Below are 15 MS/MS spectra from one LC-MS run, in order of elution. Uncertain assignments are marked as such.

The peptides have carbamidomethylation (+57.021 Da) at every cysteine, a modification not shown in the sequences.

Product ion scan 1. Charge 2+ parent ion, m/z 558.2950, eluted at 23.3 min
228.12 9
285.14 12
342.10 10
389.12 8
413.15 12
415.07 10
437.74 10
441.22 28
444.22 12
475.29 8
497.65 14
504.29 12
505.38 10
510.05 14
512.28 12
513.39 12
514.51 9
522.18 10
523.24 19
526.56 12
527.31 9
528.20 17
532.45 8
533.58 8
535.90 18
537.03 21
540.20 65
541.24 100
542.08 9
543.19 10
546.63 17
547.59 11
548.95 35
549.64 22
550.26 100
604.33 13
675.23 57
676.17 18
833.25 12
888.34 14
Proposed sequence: INNVAENVSR, 0.99
Ions assigned:
228.12 9 b2
285.14 12 ?
342.10 10 b3
389.12 8 ?
413.15 12 a4
415.07 10 ?
437.74 10 ?
441.22 28 b4
444.22 12 ?
475.29 8 y4
497.65 14 ?
504.29 12 ?
505.38 10 ?
510.05 14 ?
512.28 12 b5
513.39 12 ?
514.51 9 ?
522.18 10 ?
523.24 19 ?
526.56 12 ?
527.31 9 ?
528.20 17 ?
532.45 8 ?
533.58 8 ?
535.90 18 ?
537.03 21 ?
540.20 65 ?
541.24 100 ?
542.08 9 ?
543.19 10 ?
546.63 17 ?
547.59 11 ?
548.95 35 precursor-H2O++
549.64 22 ?
550.26 100 precursor-NH3++
604.33 13 y5
675.23 57 y6
676.17 18 y6 M+1
833.25 12 ?
888.34 14 y8

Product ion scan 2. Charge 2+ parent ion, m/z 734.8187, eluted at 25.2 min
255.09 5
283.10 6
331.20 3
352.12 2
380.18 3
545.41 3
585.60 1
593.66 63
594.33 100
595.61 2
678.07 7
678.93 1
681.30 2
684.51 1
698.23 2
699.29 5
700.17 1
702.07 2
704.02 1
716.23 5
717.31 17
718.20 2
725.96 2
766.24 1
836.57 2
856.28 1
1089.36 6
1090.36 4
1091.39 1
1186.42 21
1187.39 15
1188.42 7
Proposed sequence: GGPAPPPECCDGVR, 0.90
Ions assigned:
255.09 5 a4
283.10 6 b4
331.20 3 y3
352.12 2 ?
380.18 3 b5
545.41 3 y9++
585.60 1 ?
593.66 63 y10++
594.33 100 ?
595.61 2 ?
678.07 7 ?
678.93 1 ?
681.30 2 ?
684.51 1 ?
698.23 2 ?
699.29 5 ?
700.17 1 ?
702.07 2 ?
704.02 1 ?
716.23 5 ?
717.31 17 ?
718.20 2 ?
725.96 2 precursor-H2O++
766.24 1 y6
836.57 2 ?
856.28 1 ?
1089.36 6 y9
1090.36 4 y9 M+1
1091.39 1 ?
1186.42 21 y10
1187.39 15 y10 M+1
1188.42 7 ?

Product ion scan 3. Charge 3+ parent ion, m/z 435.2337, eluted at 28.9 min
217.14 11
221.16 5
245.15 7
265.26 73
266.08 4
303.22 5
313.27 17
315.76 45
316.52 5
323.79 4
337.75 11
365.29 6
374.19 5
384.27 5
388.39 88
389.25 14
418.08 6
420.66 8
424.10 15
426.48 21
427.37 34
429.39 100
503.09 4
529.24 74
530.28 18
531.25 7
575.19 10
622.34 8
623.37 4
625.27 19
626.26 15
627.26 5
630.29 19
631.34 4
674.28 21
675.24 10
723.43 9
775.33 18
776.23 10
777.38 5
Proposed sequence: KMIMAVTPEQR, 0.90
Ions assigned:
217.14 11 ?
221.16 5 ?
245.15 7 ?
265.26 73 y4++
266.08 4 ?
303.22 5 y2
313.27 17 ?
315.76 45 y5++
316.52 5 ?
323.79 4 ?
337.75 11 b6++
365.29 6 y6++
374.19 5 ?
384.27 5 ?
388.39 88 b7++
389.25 14 ?
418.08 6 ?
420.66 8 ?
424.10 15 ?
426.48 21 ?
427.37 34 ?
429.39 100 precursor-H2O+++
503.09 4 ?
529.24 74 y4
530.28 18 y4 M+1
531.25 7 ?
575.19 10 b5
622.34 8 ?
623.37 4 ?
625.27 19 ?
626.26 15 ?
627.26 5 ?
630.29 19 y5
631.34 4 y5 M+1
674.28 21 b6
675.24 10 b6 M+1
723.43 9 ?
775.33 18 b7
776.23 10 b7 M+1
777.38 5 ?

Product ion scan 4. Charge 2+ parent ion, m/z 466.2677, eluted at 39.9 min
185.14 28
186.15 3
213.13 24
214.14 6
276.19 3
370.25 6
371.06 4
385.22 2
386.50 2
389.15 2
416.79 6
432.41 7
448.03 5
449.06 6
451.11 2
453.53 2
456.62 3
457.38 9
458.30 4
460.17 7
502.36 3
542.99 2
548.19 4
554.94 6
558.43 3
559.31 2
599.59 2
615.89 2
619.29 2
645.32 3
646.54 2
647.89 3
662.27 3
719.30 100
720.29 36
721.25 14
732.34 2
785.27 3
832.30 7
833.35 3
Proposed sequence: VLGCLLEK, 0.99
Ions assigned:
185.14 28 a2
186.15 3 ?
213.13 24 b2
214.14 6 ?
276.19 3 y2
370.25 6 ?
371.06 4 ?
385.22 2 ?
386.50 2 ?
389.15 2 y3
416.79 6 y7++
432.41 7 ?
448.03 5 ?
449.06 6 ?
451.11 2 ?
453.53 2 ?
456.62 3 ?
457.38 9 precursor-H2O++
458.30 4 ?
460.17 7 ?
502.36 3 y4
542.99 2 ?
548.19 4 ?
554.94 6 ?
558.43 3 ?
559.31 2 ?
599.59 2 ?
615.89 2 ?
619.29 2 ?
645.32 3 y5-NH3
646.54 2 ?
647.89 3 ?
662.27 3 y5
719.30 100 y6
720.29 36 y6 M+1
721.25 14 ?
732.34 2 ?
785.27 3 b7
832.30 7 y7
833.35 3 y7 M+1

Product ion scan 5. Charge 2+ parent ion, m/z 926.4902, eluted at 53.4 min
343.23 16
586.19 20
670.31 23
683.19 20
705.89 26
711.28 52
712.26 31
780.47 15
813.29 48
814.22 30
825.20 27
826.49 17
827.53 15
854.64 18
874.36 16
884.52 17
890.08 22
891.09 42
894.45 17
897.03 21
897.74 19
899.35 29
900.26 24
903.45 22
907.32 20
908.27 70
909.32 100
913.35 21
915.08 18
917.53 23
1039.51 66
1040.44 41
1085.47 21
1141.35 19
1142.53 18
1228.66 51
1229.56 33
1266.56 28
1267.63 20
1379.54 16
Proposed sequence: HGDYINIITNPSLAPAR, 0.90
Ions assigned:
343.23 16 y3
586.19 20 b5
670.31 23 ?
683.19 20 b6-NH3
705.89 26 ?
711.28 52 y7
712.26 31 ?
780.47 15 ?
813.29 48 b7
814.22 30 b7 M+1
825.20 27 y8
826.49 17 ?
827.53 15 ?
854.64 18 ?
874.36 16 ?
884.52 17 ?
890.08 22 ?
891.09 42 ?
894.45 17 ?
897.03 21 ?
897.74 19 ?
899.35 29 ?
900.26 24 ?
903.45 22 ?
907.32 20 ?
908.27 70 b8-H2O
909.32 100 b8-NH3 or y9-NH3
913.35 21 ?
915.08 18 ?
917.53 23 precursor-H2O++
1039.51 66 y10
1040.44 41 y10 M+1
1085.47 21 ?
1141.35 19 b10
1142.53 18 ?
1228.66 51 ?
1229.56 33 ?
1266.56 28 y12
1267.63 20 y12 M+1
1379.54 16 y13

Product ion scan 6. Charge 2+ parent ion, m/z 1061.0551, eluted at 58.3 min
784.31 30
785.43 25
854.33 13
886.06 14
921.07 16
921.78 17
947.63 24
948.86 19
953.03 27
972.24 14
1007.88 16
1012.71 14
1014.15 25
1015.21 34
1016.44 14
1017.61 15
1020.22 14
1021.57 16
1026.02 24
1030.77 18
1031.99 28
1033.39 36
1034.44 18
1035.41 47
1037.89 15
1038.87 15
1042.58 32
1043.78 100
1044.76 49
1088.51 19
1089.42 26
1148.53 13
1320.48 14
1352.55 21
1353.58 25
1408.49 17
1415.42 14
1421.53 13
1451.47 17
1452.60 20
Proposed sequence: LLQESVVTYCGSPVGTIAAR, 0.90
Ions assigned:
784.31 30 y8
785.43 25 ?
854.33 13 y9-NH3
886.06 14 ?
921.07 16 ?
921.78 17 ?
947.63 24 ?
948.86 19 ?
953.03 27 ?
972.24 14 ?
1007.88 16 ?
1012.71 14 ?
1014.15 25 ?
1015.21 34 ?
1016.44 14 ?
1017.61 15 ?
1020.22 14 ?
1021.57 16 ?
1026.02 24 ?
1030.77 18 ?
1031.99 28 ?
1033.39 36 b9
1034.44 18 b9 M+1
1035.41 47 ?
1037.89 15 ?
1038.87 15 ?
1042.58 32 ?
1043.78 100 ?
1044.76 49 ?
1088.51 19 y11
1089.42 26 ?
1148.53 13 ?
1320.48 14 b12-NH3
1352.55 21 y13
1353.58 25 ?
1408.49 17 ?
1415.42 14 ?
1421.53 13 ?
1451.47 17 y14
1452.60 20 ?

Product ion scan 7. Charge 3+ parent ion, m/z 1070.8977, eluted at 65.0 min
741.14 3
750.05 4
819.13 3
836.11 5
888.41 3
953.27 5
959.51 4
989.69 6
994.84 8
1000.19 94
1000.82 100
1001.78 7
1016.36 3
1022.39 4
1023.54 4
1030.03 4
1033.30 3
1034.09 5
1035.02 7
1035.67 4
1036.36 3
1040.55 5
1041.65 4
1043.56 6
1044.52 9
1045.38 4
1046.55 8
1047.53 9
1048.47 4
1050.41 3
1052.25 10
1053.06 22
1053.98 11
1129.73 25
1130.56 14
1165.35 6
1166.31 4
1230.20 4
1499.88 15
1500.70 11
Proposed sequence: IVPENEAEAPPPPIKPSDEQISLADVDVIK, 0.60
Ions assigned:
741.14 3 ?
750.05 4 ?
819.13 3 ?
836.11 5 ?
888.41 3 ?
953.27 5 b9
959.51 4 y9
989.69 6 ?
994.84 8 ?
1000.19 94 y28+++
1000.82 100 ?
1001.78 7 ?
1016.36 3 ?
1022.39 4 ?
1023.54 4 ?
1030.03 4 ?
1033.30 3 ?
1034.09 5 ?
1035.02 7 ?
1035.67 4 ?
1036.36 3 ?
1040.55 5 ?
1041.65 4 ?
1043.56 6 ?
1044.52 9 ?
1045.38 4 ?
1046.55 8 ?
1047.53 9 ?
1048.47 4 ?
1050.41 3 b10
1052.25 10 ?
1053.06 22 ?
1053.98 11 ?
1129.73 25 y21++
1130.56 14 ?
1165.35 6 y22++
1166.31 4 ?
1230.20 4 ?
1499.88 15 y28++
1500.70 11 ?

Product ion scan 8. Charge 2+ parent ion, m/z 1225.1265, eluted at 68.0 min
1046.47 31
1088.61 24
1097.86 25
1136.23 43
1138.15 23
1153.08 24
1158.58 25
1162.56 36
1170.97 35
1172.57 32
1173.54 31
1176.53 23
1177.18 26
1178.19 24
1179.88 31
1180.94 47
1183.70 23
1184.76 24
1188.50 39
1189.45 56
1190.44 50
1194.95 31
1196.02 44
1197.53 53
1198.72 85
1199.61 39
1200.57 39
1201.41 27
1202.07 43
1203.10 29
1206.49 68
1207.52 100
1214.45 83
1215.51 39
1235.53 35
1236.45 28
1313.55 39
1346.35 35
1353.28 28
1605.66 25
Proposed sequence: SSGLLKEEYEVPASWWVVQNK, 0.90
Ions assigned:
1046.47 31 y8
1088.61 24 ?
1097.86 25 ?
1136.23 43 ?
1138.15 23 y19++
1153.08 24 ?
1158.58 25 ?
1162.56 36 ?
1170.97 35 ?
1172.57 32 ?
1173.54 31 ?
1176.53 23 ?
1177.18 26 ?
1178.19 24 ?
1179.88 31 ?
1180.94 47 ?
1183.70 23 ?
1184.76 24 ?
1188.50 39 ?
1189.45 56 ?
1190.44 50 ?
1194.95 31 ?
1196.02 44 ?
1197.53 53 ?
1198.72 85 ?
1199.61 39 ?
1200.57 39 ?
1201.41 27 ?
1202.07 43 ?
1203.10 29 ?
1206.49 68 ?
1207.52 100 ?
1214.45 83 y10
1215.51 39 y10 M+1
1235.53 35 b11
1236.45 28 b11 M+1
1313.55 39 y11
1346.35 35 ?
1353.28 28 ?
1605.66 25 y13

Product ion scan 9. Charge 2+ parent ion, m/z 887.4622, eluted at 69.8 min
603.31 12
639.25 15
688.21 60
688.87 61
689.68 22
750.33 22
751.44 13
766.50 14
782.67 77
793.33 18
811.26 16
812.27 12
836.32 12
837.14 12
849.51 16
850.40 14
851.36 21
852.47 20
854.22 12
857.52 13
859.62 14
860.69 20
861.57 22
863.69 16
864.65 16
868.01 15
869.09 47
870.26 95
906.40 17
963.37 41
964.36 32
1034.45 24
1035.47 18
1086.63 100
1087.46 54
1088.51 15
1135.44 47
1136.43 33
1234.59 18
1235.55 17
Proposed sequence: GPGAGAEVTAGGVFSDILR, 0.90
Ions assigned:
603.31 12 y5
639.25 15 b8
688.21 60 ?
688.87 61 ?
689.68 22 ?
750.33 22 y6
751.44 13 y6 M+1
766.50 14 ?
782.67 77 ?
793.33 18 b10-H2O
811.26 16 b10
812.27 12 ?
836.32 12 ?
837.14 12 ?
849.51 16 y7
850.40 14 ?
851.36 21 ?
852.47 20 ?
854.22 12 ?
857.52 13 ?
859.62 14 ?
860.69 20 ?
861.57 22 ?
863.69 16 ?
864.65 16 ?
868.01 15 ?
869.09 47 ?
870.26 95 ?
906.40 17 y8
963.37 41 y9
964.36 32 y9 M+1
1034.45 24 y10
1035.47 18 y10 M+1
1086.63 100 ?
1087.46 54 ?
1088.51 15 ?
1135.44 47 y11
1136.43 33 y11 M+1
1234.59 18 y12
1235.55 17 y12 M+1

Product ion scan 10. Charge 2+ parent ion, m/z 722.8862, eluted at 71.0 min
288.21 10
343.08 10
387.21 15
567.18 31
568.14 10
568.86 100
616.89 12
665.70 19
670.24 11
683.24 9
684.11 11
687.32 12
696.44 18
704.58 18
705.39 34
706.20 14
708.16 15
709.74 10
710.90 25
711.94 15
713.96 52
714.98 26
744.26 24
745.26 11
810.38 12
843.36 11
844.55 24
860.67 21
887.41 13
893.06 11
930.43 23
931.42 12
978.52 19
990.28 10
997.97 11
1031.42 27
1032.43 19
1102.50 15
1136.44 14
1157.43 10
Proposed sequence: DNLATSVDELVLR, 0.99
Ions assigned:
288.21 10 y2
343.08 10 b3
387.21 15 y3
567.18 31 ?
568.14 10 ?
568.86 100 ?
616.89 12 ?
665.70 19 ?
670.24 11 ?
683.24 9 b7-H2O
684.11 11 ?
687.32 12 ?
696.44 18 ?
704.58 18 ?
705.39 34 ?
706.20 14 ?
708.16 15 ?
709.74 10 ?
710.90 25 ?
711.94 15 ?
713.96 52 precursor-H2O++
714.98 26 ?
744.26 24 y6
745.26 11 y6 M+1
810.38 12 ?
843.36 11 y7
844.55 24 ?
860.67 21 ?
887.41 13 ?
893.06 11 ?
930.43 23 y8
931.42 12 y8 M+1
978.52 19 ?
990.28 10 ?
997.97 11 ?
1031.42 27 y9
1032.43 19 y9 M+1
1102.50 15 y10
1136.44 14 ?
1157.43 10 b11

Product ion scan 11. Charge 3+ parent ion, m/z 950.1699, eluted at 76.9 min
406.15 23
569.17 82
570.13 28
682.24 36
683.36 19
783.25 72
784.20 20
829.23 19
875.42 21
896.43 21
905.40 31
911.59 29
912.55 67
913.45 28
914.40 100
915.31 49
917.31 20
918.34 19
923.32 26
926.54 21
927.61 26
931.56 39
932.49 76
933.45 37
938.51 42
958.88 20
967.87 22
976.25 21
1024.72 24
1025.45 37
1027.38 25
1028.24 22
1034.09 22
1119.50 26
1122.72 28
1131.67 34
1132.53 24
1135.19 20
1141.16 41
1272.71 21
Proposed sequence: ELLKQPQSTPLTVEEQIMTIYTGTK, 0.90
Ions assigned:
406.15 23 y4
569.17 82 y5
570.13 28 y5 M+1
682.24 36 y6
683.36 19 y6 M+1
783.25 72 y7
784.20 20 y7 M+1
829.23 19 ?
875.42 21 ?
896.43 21 a8 or y8-H2O
905.40 31 ?
911.59 29 b16++
912.55 67 y16++
913.45 28 ?
914.40 100 y8
915.31 49 y8 M+1
917.31 20 ?
918.34 19 ?
923.32 26 ?
926.54 21 ?
927.61 26 ?
931.56 39 ?
932.49 76 ?
933.45 37 ?
938.51 42 ?
958.88 20 b17-H2O++
967.87 22 b17++
976.25 21 ?
1024.72 24 ?
1025.45 37 b9
1027.38 25 y9
1028.24 22 ?
1034.09 22 ?
1119.50 26 y20++
1122.72 28 ?
1131.67 34 b20-H2O++
1132.53 24 ?
1135.19 20 ?
1141.16 41 ?
1272.71 21 b22++

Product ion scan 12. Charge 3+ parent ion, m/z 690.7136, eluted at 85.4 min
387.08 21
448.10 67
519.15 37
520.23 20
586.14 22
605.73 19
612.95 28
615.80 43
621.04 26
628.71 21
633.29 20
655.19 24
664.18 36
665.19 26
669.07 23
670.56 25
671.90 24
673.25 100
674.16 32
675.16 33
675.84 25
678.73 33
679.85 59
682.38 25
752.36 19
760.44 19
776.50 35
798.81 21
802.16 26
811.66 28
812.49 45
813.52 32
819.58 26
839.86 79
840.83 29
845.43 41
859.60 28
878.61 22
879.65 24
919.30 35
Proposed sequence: LAQGVLAVAGVGSEWLADVSK, 0.60
Ions assigned:
387.08 21 ?
448.10 67 y4
519.15 37 y5 or b12++
520.23 20 ?
586.14 22 ?
605.73 19 ?
612.95 28 ?
615.80 43 ?
621.04 26 ?
628.71 21 ?
633.29 20 ?
655.19 24 ?
664.18 36 ?
665.19 26 ?
669.07 23 ?
670.56 25 ?
671.90 24 ?
673.25 100 ?
674.16 32 ?
675.16 33 ?
675.84 25 ?
678.73 33 ?
679.85 59 ?
682.38 25 ?
752.36 19 b8
760.44 19 ?
776.50 35 b16++
798.81 21 ?
802.16 26 ?
811.66 28 ?
812.49 45 ?
813.52 32 ?
819.58 26 ?
839.86 79 ?
840.83 29 ?
845.43 41 ?
859.60 28 ?
878.61 22 ?
879.65 24 y18++
919.30 35 b19++

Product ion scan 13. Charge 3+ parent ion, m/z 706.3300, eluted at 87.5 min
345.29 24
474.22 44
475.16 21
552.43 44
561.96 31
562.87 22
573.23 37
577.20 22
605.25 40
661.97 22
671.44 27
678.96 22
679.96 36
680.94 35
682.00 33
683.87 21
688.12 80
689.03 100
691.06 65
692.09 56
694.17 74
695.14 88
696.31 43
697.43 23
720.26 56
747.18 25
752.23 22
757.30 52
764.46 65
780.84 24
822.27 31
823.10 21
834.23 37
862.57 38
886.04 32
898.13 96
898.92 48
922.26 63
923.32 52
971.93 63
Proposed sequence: LEGEEYLSTVDEFMEAVR, 0.90
Ions assigned:
345.29 24 y3
474.22 44 y4
475.16 21 ?
552.43 44 ?
561.96 31 ?
562.87 22 ?
573.23 37 ?
577.20 22 ?
605.25 40 y5
661.97 22 ?
671.44 27 ?
678.96 22 ?
679.96 36 ?
680.94 35 ?
682.00 33 ?
683.87 21 ?
688.12 80 ?
689.03 100 ?
691.06 65 ?
692.09 56 ?
694.17 74 ?
695.14 88 ?
696.31 43 ?
697.43 23 ?
720.26 56 ?
747.18 25 ?
752.23 22 y6
757.30 52 b13++
764.46 65 ?
780.84 24 y13++
822.27 31 b14++
823.10 21 ?
834.23 37 b7
862.57 38 ?
886.04 32 ?
898.13 96 ?
898.92 48 ?
922.26 63 b16++
923.32 52 ?
971.93 63 b17++

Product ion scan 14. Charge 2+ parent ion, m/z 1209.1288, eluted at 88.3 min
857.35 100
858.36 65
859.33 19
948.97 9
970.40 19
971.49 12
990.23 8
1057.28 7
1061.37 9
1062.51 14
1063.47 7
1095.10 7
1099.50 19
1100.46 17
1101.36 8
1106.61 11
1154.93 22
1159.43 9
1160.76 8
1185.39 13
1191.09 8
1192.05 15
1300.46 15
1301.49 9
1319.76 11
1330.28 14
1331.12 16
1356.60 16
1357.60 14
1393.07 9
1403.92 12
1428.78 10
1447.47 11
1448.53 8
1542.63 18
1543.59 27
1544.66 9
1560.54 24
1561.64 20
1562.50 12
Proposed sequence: LGFDTVELDAGSLEIPEETLLR, 0.90
Ions assigned:
857.35 100 y7
858.36 65 y7 M+1
859.33 19 ?
948.97 9 ?
970.40 19 y8
971.49 12 y8 M+1
990.23 8 b9
1057.28 7 ?
1061.37 9 b10
1062.51 14 ?
1063.47 7 ?
1095.10 7 ?
1099.50 19 y9
1100.46 17 y9 M+1
1101.36 8 ?
1106.61 11 ?
1154.93 22 ?
1159.43 9 ?
1160.76 8 ?
1185.39 13 ?
1191.09 8 ?
1192.05 15 ?
1300.46 15 b13-H2O
1301.49 9 b13-H2O M+1
1319.76 11 ?
1330.28 14 ?
1331.12 16 ?
1356.60 16 y12
1357.60 14 y12 M+1
1393.07 9 ?
1403.92 12 ?
1428.78 10 ?
1447.47 11 b14
1448.53 8 b14 M+1
1542.63 18 y14
1543.59 27 ?
1544.66 9 ?
1560.54 24 b15
1561.64 20 b15 M+1
1562.50 12 ?

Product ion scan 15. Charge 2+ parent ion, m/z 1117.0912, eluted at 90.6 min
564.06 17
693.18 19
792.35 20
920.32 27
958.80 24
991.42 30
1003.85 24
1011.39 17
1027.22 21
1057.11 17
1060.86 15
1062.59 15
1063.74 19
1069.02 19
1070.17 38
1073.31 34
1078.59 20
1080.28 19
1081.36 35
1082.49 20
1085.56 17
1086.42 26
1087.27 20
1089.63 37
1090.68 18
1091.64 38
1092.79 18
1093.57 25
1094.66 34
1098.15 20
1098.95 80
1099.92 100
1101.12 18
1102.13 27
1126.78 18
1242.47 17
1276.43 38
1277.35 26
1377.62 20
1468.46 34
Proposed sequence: VTLAEASALTGDIAQVEEFIR, 0.90
Ions assigned:
564.06 17 ?
693.18 19 y5
792.35 20 y6
920.32 27 y7
958.80 24 ?
991.42 30 y8
1003.85 24 ?
1011.39 17 ?
1027.22 21 ?
1057.11 17 ?
1060.86 15 ?
1062.59 15 ?
1063.74 19 ?
1069.02 19 ?
1070.17 38 ?
1073.31 34 ?
1078.59 20 ?
1080.28 19 ?
1081.36 35 ?
1082.49 20 ?
1085.56 17 ?
1086.42 26 y9-H2O
1087.27 20 y9-H2O M+1
1089.63 37 ?
1090.68 18 ?
1091.64 38 ?
1092.79 18 ?
1093.57 25 ?
1094.66 34 ?
1098.15 20 ?
1098.95 80 ?
1099.92 100 ?
1101.12 18 ?
1102.13 27 ?
1126.78 18 ?
1242.47 17 b13
1276.43 38 y11
1277.35 26 y11 M+1
1377.62 20 y12
1468.46 34 ?

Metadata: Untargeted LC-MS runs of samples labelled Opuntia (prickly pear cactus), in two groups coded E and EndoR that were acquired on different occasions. The protein sample was treated with trypsin for digestion. The spectra were recorded with CID fragmentation. The fragment scans are low resolution (about ±0.5 m/z).